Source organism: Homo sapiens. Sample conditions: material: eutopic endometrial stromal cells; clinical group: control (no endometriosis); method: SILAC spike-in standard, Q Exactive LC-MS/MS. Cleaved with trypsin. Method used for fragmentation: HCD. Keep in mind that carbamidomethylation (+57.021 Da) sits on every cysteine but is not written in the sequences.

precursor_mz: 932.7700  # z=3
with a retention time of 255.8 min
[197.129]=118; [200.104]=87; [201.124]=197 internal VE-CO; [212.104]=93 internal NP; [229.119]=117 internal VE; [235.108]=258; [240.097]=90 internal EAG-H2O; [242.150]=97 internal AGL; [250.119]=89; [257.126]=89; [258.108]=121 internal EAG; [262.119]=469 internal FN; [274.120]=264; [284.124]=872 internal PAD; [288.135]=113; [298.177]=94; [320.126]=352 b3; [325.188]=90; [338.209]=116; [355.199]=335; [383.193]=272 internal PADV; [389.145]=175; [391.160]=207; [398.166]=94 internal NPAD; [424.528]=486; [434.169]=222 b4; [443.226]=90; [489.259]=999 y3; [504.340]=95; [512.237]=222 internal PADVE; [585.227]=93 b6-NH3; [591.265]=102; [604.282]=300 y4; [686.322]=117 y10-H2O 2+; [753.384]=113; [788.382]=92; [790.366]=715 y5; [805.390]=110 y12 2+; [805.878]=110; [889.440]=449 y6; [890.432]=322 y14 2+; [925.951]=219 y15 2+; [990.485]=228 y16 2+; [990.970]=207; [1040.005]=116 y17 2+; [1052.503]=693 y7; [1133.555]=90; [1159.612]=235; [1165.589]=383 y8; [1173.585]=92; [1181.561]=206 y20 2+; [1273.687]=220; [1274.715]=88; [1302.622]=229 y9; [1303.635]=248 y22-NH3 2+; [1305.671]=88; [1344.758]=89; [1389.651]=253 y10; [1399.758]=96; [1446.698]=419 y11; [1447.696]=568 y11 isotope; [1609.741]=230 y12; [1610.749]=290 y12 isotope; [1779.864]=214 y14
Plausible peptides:
* DGFNPADVEAGLYGSHLYVWDWQR picked at isotope +1, probability 0.90
Modifications: none; Theoretical neutral mass: 2794.2776 Da; Intensity explained: 71%; Backbone bonds with an ion: 16 of 23; Source protein: Methanethiol oxidase (SELENBP1, Q13228); Position in protein: 212-235; Order not fixed by the main ion series: D1-F3, P5-D7, G11-L12, W22-R24